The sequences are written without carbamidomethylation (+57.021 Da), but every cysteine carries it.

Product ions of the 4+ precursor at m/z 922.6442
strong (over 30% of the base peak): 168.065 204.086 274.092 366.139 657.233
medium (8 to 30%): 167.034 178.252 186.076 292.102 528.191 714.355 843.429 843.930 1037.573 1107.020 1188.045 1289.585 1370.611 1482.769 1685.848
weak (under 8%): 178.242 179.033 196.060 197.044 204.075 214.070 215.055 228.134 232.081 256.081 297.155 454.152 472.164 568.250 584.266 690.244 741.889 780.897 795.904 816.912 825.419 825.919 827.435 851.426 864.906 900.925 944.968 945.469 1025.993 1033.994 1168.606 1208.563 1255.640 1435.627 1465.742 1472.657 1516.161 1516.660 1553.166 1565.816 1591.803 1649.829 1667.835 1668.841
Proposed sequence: N[+2204.7724]LSMPLLPADFHK (prob. 90%)
Elemental formula: C152H243N23O79S
Monoisotopic mass: 3686.5425 Da
Precursor error: +1.4 ppm
Share of listed intensity explained: 77%
Backbone bonds with an ion: 5 of 12
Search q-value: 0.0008
From protein: Heparin cofactor 2 (SERPIND1, P05546)
Residues: 49-61
Taxon: Homo sapiens
What each peak is:
714.355  y6
827.435  y7
1037.573  y9
1168.606  y10
1255.640  y11
228.134  b2
297.155  b3-H2O
168.065  HexNAc-2H2O
186.076  HexNAc-H2O
204.086  HexNAc
274.092  NeuAc-H2O
292.102  NeuAc
366.139  HexHexNAc
528.191  Hex2HexNAc
657.233  HexHexNAcNeuAc
741.889  Y0++
843.429  Y1++
944.968  Y2++
1025.993  Y3++
1107.020  Y4++
1188.045  Y5++
1482.769  Y0
1685.848  Y1
568.250  int(PADFH)
843.930  Y1++ M+1
945.469  Y2++ M+1

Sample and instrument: Sample source (organism): Homo sapiens. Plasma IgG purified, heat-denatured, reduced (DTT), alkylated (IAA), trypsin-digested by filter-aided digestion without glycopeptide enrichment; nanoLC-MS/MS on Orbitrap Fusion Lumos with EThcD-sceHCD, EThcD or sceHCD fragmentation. Experimental condition: material: blood plasma IgG; clinical group: healthy control. Peptides were produced with trypsin as the protease. The spectra come from Orbitrap Fusion Lumos, and fragmentation was by HCD.